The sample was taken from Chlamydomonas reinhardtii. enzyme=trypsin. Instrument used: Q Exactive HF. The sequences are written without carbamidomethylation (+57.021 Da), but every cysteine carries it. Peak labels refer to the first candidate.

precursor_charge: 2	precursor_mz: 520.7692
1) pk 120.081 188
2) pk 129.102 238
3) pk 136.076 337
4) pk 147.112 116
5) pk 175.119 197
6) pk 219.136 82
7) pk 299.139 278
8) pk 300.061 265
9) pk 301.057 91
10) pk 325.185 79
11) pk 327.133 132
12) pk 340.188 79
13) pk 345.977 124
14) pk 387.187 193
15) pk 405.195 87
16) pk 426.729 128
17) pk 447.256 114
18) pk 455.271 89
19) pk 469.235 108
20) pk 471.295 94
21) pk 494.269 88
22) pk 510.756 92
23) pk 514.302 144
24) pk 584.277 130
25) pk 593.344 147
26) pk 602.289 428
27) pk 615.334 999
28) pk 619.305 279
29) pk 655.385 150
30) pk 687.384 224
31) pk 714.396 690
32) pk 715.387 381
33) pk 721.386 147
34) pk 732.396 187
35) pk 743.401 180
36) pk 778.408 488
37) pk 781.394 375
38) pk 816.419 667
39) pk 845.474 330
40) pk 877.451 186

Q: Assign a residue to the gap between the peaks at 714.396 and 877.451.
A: It works out to 163.055, which fits tyrosine (Y) (residue mass 163.063).

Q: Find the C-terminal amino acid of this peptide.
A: K, lysine.

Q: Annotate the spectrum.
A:
  147.11 y(1) +K
  405.20 y(3) +EE
  615.33 y(5) +PI
  714.40 y(6) +V
  877.45 y(7) +Y
  327.13 b(2) +YY
  129.10 y(1)-H2O
  387.19 y(3)-H2O
  299.14 a(2)
  340.19 internal PIE
  136.08 Imm-Y

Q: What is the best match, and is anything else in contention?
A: YYVPIEEK (confident)

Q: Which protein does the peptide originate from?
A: AP complex subunit sigma (CHLRE_07g324600v5, A8I7J8), residues 19 to 26.

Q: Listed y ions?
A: y1, y3, y5, y6 and y7.

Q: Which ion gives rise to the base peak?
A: The ion observed at m/z 615.334 is y(5). It represents the last 5 residues (PIEEK), charge 1+.